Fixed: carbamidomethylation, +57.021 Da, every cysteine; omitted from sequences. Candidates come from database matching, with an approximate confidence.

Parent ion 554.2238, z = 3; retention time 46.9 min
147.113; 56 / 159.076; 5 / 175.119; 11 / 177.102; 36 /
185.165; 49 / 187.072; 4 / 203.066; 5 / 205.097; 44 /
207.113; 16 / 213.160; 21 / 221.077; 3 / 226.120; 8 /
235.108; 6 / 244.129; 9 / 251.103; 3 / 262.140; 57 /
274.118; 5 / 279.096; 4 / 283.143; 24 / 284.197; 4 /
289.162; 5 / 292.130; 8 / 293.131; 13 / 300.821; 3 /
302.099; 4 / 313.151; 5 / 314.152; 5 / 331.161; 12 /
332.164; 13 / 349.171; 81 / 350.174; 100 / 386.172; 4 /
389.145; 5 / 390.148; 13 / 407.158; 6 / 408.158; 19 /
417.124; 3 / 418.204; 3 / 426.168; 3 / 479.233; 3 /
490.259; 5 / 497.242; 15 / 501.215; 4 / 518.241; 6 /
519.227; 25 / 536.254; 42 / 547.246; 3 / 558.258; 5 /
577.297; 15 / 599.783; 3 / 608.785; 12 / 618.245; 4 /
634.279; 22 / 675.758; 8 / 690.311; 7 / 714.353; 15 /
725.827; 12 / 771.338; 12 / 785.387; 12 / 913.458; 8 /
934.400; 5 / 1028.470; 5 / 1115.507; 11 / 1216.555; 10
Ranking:
  FYDADDYHSEENR - 90%
PTMs: none; Monoisotopic mass: 1659.6437 Da; Matched intensity: 14%; Cleavages seen: 9 of 12; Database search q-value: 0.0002; From protein: Probable gluconokinase (Idnk, Q32PY9); Position in protein: 32-44; Organism: Rattus norvegicus
Peaks accounted for: y1 = 175.119, a2 = 283.143, y2 = 289.162, b2-H2O = 293.131, y6++ = 386.172, b3-H2O = 408.158, y3 = 418.204, b3 = 426.168, y4 = 547.246, y10++ = 618.245, y5 = 634.279, y11++ = 675.758, y6 = 771.338, y7 = 934.400
Looks chimeric with: LVAYTSDQAHSSVER (3+), giving b2 = 213.160, b3 = 284.197, y4 = 490.259, y5 = 577.297, y6 = 714.353, y7 = 785.387, y9 = 1028.470, y10 = 1115.507, y11 = 1216.555

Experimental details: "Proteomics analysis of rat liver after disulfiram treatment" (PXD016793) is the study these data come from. This sample is of Rattus norvegicus origin. Recorded for this sample: strain: Sprague-Dawley; material: liver; treatment: none (standard diet alone); dose: 0 mg/kg body weight; medium: standard diet; time: 12 weeks. The digest was prepared with trypsin. Which instrument and fragmentation? Q Exactive and HCD.